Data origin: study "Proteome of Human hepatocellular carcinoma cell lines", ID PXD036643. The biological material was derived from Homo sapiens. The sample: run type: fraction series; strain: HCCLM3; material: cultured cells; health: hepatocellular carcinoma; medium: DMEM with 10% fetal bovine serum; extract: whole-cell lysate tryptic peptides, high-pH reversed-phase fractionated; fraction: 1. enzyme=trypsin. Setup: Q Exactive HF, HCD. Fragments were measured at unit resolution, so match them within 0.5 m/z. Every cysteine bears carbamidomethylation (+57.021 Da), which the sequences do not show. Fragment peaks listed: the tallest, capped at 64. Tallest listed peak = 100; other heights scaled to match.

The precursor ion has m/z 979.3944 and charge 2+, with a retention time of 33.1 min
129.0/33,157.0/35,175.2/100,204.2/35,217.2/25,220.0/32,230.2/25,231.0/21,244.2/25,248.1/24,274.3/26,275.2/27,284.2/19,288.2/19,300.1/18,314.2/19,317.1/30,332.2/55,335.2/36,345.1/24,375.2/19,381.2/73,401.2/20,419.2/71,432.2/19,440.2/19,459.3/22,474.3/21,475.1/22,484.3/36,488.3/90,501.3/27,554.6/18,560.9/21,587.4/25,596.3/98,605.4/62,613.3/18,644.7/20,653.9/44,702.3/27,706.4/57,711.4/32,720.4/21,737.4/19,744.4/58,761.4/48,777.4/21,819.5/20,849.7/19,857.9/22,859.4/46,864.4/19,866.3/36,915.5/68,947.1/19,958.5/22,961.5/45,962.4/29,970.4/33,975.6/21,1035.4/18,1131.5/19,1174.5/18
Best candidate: unidentified